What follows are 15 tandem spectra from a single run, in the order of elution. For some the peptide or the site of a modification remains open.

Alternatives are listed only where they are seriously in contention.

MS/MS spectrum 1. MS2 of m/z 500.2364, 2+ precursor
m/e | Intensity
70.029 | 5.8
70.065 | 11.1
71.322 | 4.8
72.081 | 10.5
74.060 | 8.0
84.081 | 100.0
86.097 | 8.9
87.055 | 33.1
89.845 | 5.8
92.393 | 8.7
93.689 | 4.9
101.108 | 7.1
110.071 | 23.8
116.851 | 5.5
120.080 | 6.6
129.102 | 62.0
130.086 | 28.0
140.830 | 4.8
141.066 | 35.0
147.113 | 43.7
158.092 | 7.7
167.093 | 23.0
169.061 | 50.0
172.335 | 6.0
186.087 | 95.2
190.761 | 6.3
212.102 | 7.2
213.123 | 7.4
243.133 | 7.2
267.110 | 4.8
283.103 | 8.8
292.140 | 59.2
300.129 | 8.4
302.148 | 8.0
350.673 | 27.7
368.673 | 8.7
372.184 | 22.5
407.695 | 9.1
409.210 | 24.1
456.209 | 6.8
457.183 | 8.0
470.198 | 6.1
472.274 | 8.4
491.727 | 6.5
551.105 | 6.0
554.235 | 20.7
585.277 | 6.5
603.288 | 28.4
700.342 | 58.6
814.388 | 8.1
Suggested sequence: ANNPH(+57.02)FDK, probability 0.75
Measured neutral mass: 998.458 Da
Marked peaks: 84.08 [imm. K-NH3], 186.09 [b2], 129.10 [y1-H2O], 292.14 [int. PH(+57.02)], 700.34 [y5], 169.06 [b2-NH3], 147.11 [y1], 87.06 [imm. N], 603.29 [y4], 130.09 [y1-NH3], 350.67 [y5^2], 409.21 [y3], 110.07 [imm. H], 554.24 [int. PH(+57.02)FD], 70.07 [imm. P], 407.70 [y6^2], 283.10 [b3-NH3], 300.13 [b3], 814.39 [y6], 457.18 [int. H(+57.02)FD], 302.15 [y4^2], 158.09 [a2], 212.10 [int. NP], 101.11 [imm. K], 120.08 [imm. F], 491.73 [parent-NH3^2], 585.28 [y4-H2O]

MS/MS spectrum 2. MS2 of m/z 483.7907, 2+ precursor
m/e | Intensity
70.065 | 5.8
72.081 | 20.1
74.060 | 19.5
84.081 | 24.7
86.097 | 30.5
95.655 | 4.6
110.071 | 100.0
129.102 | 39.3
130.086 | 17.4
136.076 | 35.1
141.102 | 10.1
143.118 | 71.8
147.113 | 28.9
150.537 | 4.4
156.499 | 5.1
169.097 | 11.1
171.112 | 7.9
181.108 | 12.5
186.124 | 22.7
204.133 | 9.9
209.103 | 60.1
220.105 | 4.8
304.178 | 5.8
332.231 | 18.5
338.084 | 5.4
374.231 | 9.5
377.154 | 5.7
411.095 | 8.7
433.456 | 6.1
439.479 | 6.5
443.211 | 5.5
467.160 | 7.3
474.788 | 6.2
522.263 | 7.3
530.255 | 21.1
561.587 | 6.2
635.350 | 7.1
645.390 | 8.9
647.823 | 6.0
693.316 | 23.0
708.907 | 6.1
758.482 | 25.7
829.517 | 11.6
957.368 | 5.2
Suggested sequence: HALEALK(+57.02)K, probability 0.75
Measured neutral mass: 965.567 Da
Marked peaks: 110.07 [imm. H], 209.10 [b2], 129.10 [y1-H2O], 86.10 [imm. L/I], 147.11 [y1], 758.48 [y6], 84.08 [imm. K-NH3], 332.23 [y2], 130.09 [y1-NH3], 181.11 [a2], 829.52 [y7], 645.39 [y5], 522.26 [b5], 635.35 [b6], 474.79 [parent-H2O^2], 304.18 [b3-H2O]

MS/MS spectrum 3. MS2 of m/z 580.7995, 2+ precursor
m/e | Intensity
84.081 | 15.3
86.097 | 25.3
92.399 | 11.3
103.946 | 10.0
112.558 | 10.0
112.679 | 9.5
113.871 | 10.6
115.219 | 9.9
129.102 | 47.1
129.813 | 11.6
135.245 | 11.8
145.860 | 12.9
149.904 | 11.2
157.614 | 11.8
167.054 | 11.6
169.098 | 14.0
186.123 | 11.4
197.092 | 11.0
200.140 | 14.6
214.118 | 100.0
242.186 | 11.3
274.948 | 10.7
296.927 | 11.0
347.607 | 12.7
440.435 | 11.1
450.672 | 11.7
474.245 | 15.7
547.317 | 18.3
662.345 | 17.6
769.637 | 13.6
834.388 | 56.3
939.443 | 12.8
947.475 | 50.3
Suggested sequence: VNLGDDTK(+57.02)NK, probability 0.35
Measured neutral mass: 1159.584 Da
Marked peaks: 214.12 [b2], 834.39 [y7], 947.48 [y8], 129.10 [y1-H2O], 86.10 [imm. L/I], 547.32 [y4], 662.35 [y5], 474.25 [y8^2], 84.08 [imm. K-NH3], 186.12 [a2], 197.09 [b2-NH3]

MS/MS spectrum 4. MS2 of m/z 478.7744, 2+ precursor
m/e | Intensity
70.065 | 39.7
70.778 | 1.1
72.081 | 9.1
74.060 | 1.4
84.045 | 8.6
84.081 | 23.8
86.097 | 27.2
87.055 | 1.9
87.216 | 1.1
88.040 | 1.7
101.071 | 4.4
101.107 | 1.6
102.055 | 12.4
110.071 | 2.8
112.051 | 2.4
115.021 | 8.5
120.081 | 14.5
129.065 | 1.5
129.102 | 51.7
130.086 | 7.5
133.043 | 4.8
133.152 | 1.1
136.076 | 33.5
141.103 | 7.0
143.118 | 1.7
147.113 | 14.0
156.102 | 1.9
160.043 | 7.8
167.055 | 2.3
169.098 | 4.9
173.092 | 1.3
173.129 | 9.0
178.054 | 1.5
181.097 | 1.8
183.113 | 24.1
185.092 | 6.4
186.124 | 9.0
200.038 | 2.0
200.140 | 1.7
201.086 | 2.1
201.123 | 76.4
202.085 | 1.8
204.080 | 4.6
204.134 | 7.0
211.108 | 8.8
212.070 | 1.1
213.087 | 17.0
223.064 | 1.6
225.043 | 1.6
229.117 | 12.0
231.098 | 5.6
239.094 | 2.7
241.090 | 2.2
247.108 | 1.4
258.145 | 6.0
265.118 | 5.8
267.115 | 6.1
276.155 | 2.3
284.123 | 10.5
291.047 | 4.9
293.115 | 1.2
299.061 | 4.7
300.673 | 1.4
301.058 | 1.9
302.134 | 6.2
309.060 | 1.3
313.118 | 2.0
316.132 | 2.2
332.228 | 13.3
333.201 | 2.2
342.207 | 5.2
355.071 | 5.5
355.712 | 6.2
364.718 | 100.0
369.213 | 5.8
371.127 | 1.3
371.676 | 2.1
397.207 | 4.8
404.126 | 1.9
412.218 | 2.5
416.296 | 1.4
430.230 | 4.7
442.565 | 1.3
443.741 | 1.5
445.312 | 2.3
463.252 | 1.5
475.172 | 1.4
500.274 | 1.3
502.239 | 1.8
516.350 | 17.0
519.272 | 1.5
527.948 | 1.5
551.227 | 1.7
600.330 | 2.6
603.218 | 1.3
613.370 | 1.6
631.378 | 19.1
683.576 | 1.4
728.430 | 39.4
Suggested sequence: EVPDAIK(+57.02)K, probability 0.75
Measured neutral mass: 955.534 Da
Marked peaks: 364.72 [y6^2], 201.12 [a2], 129.10 [y1-H2O], 70.07 [imm. P], 728.43 [y6], 86.10 [imm. L/I], 84.08 [imm. K-NH3], 631.38 [y5], 213.09 [int. PD], 516.35 [y4], 147.11 [y1], 332.23 [y2], 102.06 [a1], 229.12 [b2], 284.12 [int. PDA], 72.08 [imm. V], 211.11 [b2-H2O], 84.05 [imm. E-H2O], 130.09 [y1-NH3], 185.09 [int. PD-CO], 355.71 [y6-H2O^2], 397.21 [b7-NH3^2], 445.31 [y3], 88.04 [imm. D], 613.37 [y5-H2O], 101.11 [imm. K]

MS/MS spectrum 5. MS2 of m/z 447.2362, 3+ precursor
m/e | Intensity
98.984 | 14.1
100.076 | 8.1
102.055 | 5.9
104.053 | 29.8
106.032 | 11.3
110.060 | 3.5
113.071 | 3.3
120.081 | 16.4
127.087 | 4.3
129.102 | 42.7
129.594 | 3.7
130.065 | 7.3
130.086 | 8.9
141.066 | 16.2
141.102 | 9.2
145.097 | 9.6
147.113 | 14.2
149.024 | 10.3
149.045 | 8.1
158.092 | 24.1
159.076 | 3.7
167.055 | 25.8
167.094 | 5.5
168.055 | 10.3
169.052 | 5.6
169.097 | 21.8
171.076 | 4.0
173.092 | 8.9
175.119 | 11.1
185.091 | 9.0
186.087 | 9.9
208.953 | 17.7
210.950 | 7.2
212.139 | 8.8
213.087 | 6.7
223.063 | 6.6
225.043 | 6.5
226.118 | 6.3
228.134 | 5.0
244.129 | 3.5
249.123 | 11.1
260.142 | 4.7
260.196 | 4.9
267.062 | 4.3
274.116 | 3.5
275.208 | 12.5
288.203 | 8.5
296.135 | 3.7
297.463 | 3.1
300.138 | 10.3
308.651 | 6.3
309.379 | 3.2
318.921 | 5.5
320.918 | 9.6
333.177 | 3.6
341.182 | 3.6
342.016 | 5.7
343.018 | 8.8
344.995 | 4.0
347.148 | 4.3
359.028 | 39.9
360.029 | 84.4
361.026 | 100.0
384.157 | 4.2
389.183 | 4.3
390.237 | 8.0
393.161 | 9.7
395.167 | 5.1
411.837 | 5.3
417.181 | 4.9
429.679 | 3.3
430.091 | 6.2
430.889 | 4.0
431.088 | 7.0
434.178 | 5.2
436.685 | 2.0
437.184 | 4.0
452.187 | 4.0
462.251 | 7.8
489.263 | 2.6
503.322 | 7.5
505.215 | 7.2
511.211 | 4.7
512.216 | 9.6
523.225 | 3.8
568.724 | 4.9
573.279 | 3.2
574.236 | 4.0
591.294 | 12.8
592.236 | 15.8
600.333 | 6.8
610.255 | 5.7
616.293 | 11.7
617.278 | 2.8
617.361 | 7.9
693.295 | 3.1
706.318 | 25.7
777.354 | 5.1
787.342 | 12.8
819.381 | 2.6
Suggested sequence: EQH(+57.02)ASLNLDKK, probability 0.20 / (+57.02)-EQHASLNLDKK, probability 0.10
Localization is not certain.
Measured neutral mass: 1338.687 Da
Marked peaks (first sequence): 129.10 [y1-H2O], 706.32 [b6-NH3], 592.24 [b5-H2O], 147.11 [y1], 275.21 [y2], 130.09 [y1-NH3], 390.24 [y3], 617.36 [y5], 503.32 [y4], 505.22 [b4-H2O], 600.33 [y5-NH3], 102.06 [a1], 610.26 [b5], 434.18 [b3-H2O], 452.19 [b3], 523.23 [b4], 129.59 [y2-NH3^2], 819.38 [b7-H2O]

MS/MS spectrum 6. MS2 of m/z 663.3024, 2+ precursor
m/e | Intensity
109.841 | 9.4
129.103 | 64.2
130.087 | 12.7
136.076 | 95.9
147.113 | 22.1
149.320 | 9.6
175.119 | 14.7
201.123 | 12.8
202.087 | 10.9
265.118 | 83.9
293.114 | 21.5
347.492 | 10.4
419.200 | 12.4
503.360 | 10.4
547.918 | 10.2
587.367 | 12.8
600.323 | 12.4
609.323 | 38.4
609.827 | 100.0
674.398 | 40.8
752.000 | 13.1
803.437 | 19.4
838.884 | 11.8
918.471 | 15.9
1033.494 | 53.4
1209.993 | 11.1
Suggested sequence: none found
Measured neutral mass: 1324.590 Da

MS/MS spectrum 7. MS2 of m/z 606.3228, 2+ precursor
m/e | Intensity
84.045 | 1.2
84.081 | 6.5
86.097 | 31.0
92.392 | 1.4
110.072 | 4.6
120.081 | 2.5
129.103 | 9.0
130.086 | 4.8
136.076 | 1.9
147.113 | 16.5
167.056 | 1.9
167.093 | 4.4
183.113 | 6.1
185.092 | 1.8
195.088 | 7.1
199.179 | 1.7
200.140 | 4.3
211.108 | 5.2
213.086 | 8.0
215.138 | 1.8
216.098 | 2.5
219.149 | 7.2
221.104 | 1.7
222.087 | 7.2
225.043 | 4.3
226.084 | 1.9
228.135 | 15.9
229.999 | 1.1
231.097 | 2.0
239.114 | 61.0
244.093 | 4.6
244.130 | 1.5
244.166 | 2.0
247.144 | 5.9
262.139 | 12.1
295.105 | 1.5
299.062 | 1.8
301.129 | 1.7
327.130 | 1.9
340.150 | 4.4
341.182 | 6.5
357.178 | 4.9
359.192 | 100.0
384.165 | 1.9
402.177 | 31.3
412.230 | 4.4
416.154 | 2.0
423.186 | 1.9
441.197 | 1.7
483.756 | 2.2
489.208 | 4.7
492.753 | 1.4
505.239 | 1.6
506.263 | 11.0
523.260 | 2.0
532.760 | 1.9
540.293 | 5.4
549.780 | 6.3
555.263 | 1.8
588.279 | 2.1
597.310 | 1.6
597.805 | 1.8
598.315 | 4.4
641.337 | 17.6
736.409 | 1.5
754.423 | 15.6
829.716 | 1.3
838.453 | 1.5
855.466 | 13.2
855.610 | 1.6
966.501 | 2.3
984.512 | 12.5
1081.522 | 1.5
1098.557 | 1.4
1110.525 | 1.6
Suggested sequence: LNETLTQH(+57.02)AK, probability 0.75
Measured neutral mass: 1210.631 Da
Marked peaks: 86.10 [imm. L/I], 641.34 [y5], 147.11 [y1], 228.14 [b2], 754.42 [y6], 855.47 [y7], 984.51 [y8], 129.10 [y1-H2O], 84.08 [imm. K-NH3], 549.78 [y9^2], 540.29 [y4], 211.11 [b2-NH3], 357.18 [b3], 130.09 [y1-NH3], 110.07 [imm. H], 340.15 [b3-NH3], 412.23 [y3], 200.14 [a2], 966.50 [y8-H2O], 483.76 [y8-H2O^2], 523.26 [y4-NH3], 597.81 [parent-NH3^2], 441.20 [b4-NH3], 597.31 [parent-H2O^2], 736.41 [y6-H2O], 1081.52 [y9-NH3], 838.45 [y7-NH3], 492.75 [y8^2], 1098.56 [y9], 84.05 [imm. E-H2O]

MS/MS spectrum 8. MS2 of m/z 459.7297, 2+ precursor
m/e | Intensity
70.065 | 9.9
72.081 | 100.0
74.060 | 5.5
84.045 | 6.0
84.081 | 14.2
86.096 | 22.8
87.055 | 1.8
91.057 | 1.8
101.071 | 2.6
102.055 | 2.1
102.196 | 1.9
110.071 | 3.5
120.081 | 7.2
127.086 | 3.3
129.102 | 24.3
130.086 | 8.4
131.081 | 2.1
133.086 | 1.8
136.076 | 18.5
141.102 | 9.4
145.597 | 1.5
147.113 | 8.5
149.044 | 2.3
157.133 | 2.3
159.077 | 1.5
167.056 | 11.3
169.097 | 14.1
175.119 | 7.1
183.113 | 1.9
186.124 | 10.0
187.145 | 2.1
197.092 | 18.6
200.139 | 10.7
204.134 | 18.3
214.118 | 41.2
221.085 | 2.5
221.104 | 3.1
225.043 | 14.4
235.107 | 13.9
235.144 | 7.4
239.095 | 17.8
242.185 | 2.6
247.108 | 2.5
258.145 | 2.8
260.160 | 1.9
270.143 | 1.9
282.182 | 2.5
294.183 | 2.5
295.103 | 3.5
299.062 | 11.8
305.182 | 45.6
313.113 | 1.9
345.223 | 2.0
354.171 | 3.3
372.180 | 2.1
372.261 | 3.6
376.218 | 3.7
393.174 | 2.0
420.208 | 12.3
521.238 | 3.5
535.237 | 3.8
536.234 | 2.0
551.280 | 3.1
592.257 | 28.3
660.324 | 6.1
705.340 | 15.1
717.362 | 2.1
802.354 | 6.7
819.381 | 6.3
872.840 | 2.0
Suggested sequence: VNLGDD(+57.02)TK, probability 0.20 / VNLGDDTK(+57.02), probability 0.10
Localization is not certain.
Measured neutral mass: 917.445 Da
Marked peaks (first sequence): 72.08 [imm. V], 214.12 [b2], 592.26 [y5], 129.10 [y1-H2O], 86.10 [imm. L/I], 197.09 [b2-NH3], 705.34 [y6], 84.08 [imm. K-NH3], 420.21 [y3], 186.12 [a2], 147.11 [y1], 130.09 [y1-NH3], 802.35 [y7-NH3], 819.38 [y7], 74.06 [imm. T], 535.24 [y4], 87.06 [imm. N]

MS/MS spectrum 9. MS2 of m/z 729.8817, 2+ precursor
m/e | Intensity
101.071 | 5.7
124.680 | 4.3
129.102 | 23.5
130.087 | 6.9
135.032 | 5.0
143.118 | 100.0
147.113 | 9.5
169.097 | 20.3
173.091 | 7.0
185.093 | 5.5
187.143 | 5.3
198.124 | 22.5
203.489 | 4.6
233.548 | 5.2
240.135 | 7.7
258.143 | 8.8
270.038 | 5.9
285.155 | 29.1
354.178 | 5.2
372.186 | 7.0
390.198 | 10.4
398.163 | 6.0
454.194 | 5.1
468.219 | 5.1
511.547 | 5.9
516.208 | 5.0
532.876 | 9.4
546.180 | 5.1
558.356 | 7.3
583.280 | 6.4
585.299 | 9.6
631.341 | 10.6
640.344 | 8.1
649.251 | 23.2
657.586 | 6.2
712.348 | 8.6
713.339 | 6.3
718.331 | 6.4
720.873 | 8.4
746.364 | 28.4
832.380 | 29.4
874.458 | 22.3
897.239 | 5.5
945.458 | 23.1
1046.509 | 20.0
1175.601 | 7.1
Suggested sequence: (+57.02)-INSNVKDGAINEK, probability 0.75
Measured neutral mass: 1457.749 Da
Marked peaks: 143.12 [a1], 285.16 [b2], 746.36 [y7], 129.10 [y1-H2O], 874.46 [y8], 631.34 [y6], 390.20 [y3], 585.30 [b5], 147.11 [y1], 258.14 [y2-H2O], 720.87 [parent-H2O^2], 372.19 [b3], 130.09 [y1-NH3], 354.18 [b3-H2O], 468.22 [b4-H2O]

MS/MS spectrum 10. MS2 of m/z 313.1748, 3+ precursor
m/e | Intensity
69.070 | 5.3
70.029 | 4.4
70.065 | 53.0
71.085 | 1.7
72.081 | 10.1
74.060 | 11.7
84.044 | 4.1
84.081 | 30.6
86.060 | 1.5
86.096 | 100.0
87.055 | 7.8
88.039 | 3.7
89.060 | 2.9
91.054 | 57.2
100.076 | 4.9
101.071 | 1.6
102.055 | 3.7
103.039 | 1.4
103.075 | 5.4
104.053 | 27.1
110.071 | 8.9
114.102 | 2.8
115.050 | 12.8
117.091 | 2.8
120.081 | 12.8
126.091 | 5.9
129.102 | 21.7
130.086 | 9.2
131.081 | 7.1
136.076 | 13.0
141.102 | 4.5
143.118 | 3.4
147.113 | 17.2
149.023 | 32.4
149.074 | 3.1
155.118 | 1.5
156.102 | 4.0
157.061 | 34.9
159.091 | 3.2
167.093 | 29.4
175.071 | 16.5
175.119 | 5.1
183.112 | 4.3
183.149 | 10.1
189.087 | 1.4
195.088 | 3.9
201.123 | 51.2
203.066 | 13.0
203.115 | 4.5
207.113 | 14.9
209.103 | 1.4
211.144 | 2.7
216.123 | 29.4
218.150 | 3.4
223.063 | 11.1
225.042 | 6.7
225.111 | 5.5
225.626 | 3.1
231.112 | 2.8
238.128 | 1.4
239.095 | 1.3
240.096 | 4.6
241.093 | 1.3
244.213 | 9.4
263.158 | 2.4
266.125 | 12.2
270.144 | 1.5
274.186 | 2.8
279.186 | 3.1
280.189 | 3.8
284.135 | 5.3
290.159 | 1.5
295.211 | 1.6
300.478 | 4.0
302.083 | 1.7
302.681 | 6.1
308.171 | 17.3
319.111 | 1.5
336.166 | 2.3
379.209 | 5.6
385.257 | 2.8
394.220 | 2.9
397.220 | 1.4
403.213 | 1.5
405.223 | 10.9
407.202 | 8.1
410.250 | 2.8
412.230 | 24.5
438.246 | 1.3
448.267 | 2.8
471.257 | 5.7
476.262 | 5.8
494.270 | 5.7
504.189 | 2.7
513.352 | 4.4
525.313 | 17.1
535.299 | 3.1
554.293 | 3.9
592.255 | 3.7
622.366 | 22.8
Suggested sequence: SDIPLH(+57.02)AK, probability 0.90
Measured neutral mass: 936.503 Da
Marked peaks: 86.10 [imm. L/I], 70.07 [imm. P], 201.12 [y2-NH3], 84.08 [imm. K-NH3], 412.23 [y3], 622.37 [y5], 129.10 [y1-H2O], 147.11 [y1], 525.31 [y4], 175.07 [a2], 203.07 [b2], 74.06 [y1^2], 405.22 [int. PLH(+57.02)], 130.09 [y1-NH3], 110.07 [imm. H], 476.26 [int. PLH(+57.02)A], 379.21 [int. LH(+57.02)A], 88.04 [imm. D], 218.15 [y2], 394.22 [y3-H2O], 263.16 [y4^2]

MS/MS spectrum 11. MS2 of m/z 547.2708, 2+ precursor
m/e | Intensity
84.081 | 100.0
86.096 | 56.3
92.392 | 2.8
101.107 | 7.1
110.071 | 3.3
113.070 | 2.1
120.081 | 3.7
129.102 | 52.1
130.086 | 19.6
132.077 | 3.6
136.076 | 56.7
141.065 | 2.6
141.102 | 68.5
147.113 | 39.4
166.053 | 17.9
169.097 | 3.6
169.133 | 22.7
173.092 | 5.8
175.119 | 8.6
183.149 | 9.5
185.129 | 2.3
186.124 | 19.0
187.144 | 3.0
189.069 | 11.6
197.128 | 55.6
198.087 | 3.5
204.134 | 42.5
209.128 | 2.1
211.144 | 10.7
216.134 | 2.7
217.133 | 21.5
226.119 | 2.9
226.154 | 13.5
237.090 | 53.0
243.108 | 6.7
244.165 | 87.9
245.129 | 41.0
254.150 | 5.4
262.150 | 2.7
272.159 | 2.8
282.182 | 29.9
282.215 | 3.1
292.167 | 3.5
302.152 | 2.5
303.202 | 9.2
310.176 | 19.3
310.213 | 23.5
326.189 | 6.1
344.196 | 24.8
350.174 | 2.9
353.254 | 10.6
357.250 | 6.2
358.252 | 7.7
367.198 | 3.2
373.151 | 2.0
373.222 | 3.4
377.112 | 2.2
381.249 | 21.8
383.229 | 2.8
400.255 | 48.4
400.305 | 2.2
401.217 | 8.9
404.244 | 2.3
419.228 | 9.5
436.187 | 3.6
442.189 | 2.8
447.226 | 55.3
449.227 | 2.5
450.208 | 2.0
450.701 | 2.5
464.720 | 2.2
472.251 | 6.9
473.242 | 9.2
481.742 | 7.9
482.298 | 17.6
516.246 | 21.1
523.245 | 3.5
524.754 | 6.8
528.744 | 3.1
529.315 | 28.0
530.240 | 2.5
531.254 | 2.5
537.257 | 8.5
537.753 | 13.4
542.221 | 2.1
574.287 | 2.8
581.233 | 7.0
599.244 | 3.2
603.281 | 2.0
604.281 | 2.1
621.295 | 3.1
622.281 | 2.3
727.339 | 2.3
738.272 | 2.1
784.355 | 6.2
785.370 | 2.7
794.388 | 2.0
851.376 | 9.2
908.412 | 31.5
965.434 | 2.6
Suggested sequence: none found
Measured neutral mass: 1092.527 Da

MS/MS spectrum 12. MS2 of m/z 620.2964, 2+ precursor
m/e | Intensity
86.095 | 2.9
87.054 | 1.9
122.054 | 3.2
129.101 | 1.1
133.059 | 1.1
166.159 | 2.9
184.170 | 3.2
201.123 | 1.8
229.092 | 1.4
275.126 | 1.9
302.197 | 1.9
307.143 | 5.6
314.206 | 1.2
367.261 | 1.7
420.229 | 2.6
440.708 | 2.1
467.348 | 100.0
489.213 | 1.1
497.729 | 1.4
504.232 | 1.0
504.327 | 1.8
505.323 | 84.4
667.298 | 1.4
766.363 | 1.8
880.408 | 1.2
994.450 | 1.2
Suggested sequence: HHQTYVNNLN, probability 0.90
Measured neutral mass: 1238.578 Da
Marked peaks: 86.10 [imm. L/I], 440.71 [b7^2], 87.05 [imm. N], 275.13 [b2], 766.36 [b6], 667.30 [b5], 497.73 [b8^2], 880.41 [b7], 994.45 [b8], 489.21 [b8-NH3^2], 133.06 [y1], 504.23 [b4]

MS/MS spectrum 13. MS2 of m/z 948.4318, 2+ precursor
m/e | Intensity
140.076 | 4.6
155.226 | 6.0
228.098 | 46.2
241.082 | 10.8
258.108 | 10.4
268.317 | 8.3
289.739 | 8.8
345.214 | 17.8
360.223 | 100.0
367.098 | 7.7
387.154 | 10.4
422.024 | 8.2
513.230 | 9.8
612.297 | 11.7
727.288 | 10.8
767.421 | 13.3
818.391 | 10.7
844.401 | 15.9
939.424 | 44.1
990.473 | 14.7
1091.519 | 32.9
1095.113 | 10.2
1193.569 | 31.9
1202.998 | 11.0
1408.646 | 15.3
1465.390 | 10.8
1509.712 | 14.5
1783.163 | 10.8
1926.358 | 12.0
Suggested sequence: QEETNTTTTATEENPTK as its M+1 isotope, probability 0.85
Measured neutral mass: 1894.849 Da (M+1 peak)
Marked peaks: 939.42 [parent-NH3^2], 1091.52 [y10], 345.21 [y3], 990.47 [y9], 241.08 [b2-NH3], 818.39 [y7], 387.15 [b3], 258.11 [b2]

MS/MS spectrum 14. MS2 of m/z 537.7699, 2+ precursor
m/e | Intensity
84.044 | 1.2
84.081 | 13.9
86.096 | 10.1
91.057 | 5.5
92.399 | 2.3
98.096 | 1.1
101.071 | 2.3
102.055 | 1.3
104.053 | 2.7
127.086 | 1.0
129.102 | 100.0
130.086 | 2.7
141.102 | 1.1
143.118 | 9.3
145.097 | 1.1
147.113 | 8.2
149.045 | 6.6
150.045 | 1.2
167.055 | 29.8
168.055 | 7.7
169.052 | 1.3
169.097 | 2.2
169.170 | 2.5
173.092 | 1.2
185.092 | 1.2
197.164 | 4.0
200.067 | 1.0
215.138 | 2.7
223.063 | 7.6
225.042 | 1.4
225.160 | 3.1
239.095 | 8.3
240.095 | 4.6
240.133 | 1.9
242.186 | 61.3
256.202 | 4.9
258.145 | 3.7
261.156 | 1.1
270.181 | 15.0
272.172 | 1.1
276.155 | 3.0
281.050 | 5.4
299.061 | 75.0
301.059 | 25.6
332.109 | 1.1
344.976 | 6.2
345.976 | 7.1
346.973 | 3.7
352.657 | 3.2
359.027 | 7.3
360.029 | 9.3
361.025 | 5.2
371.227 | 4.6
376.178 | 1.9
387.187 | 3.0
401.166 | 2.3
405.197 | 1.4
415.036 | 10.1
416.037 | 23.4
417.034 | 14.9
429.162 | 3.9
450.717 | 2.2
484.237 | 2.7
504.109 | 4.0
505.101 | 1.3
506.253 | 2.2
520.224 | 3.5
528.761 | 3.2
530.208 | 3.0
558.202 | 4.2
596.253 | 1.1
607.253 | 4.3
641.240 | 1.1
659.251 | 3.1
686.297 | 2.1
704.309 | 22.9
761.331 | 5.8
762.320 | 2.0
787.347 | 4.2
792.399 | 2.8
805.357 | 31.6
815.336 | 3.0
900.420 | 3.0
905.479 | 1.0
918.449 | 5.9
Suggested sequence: (+57.02)-VLTPSDEEK, probability 0.70
Measured neutral mass: 1073.525 Da
Marked peaks: 129.10 [a1], 242.19 [a2], 805.36 [y7], 704.31 [y6], 270.18 [b2], 84.08 [imm. K-NH3], 86.10 [imm. L/I], 147.11 [y1], 371.23 [b3], 607.25 [y5], 558.20 [int. PSDEE], 787.35 [y7-H2O], 429.16 [int. PSDE], 258.15 [y2-H2O], 520.22 [y4], 352.66 [y6^2], 528.76 [parent-H2O^2], 387.19 [y3-H2O], 276.16 [y2], 130.09 [y1-NH3], 215.14 [int. LT], 401.17 [int. TPSD], 450.72 [y8-H2O^2], 686.30 [y6-H2O], 405.20 [y3], 102.06 [imm. E], 185.09 [int. PS], 84.04 [imm. E-H2O], 332.11 [int. SDE]

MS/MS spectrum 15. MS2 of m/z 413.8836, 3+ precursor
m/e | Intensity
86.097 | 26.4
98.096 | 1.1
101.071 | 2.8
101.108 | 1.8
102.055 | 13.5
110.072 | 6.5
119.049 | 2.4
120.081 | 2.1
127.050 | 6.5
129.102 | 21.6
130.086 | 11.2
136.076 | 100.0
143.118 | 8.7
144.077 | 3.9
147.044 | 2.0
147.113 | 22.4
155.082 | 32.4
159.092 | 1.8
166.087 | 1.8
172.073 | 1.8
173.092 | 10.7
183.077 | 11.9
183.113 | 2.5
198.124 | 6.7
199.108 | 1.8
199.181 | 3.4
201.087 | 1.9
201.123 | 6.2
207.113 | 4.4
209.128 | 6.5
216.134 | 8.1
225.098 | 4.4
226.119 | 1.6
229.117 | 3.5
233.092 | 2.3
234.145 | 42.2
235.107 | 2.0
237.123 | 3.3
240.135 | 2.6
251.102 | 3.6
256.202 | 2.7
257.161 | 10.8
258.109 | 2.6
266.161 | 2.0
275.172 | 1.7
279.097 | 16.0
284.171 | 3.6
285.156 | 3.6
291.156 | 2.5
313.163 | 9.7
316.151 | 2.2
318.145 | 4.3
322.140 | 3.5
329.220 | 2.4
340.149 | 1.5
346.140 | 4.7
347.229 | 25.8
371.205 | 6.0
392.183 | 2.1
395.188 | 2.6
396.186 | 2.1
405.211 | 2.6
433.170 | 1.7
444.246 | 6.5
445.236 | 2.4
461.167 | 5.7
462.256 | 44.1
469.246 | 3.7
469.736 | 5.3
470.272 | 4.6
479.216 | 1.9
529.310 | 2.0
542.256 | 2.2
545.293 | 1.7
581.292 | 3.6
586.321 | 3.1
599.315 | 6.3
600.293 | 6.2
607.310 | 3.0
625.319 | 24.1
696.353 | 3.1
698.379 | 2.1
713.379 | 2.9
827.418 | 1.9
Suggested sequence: (+57.02)-NIQEVEVSHK, probability 0.85
Measured neutral mass: 1238.629 Da
Marked peaks: 86.10 [imm. L/I], 147.11 [y1], 129.10 [y1-H2O], 102.06 [imm. E], 130.09 [y1-NH3], 257.16 [a2], 110.07 [imm. H], 599.32 [y5], 371.21 [y3], 469.74 [y8-NH3^2], 470.27 [y4], 144.08 [a1], 469.25 [y8-H2O^2], 284.17 [y2], 285.16 [b2], 101.07 [imm. Q], 405.21 [y7-H2O^2], 291.16 [y5-H2O^2], 542.26 [b4], 698.38 [y6], 396.19 [b3-NH3], 266.16 [y2-H2O], 827.42 [y7], 172.07 [b1], 101.11 [imm. K]

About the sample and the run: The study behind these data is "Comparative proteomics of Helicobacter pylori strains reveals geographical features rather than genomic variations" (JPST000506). The study profiles the whole proteomes of 7 Helicobacter pylori strains by LC-MS/MS. It searches the data against a non-redundant tryptic peptide database built from 52 sequenced H. pylori genomes, so that strains without a sequenced genome can also be analysed. Strains are clustered by proteome profile and compared with genome-based clustering, and phosphorylation sites are identified. Sample details: organism: Helicobacter pylori. Protease: trypsin.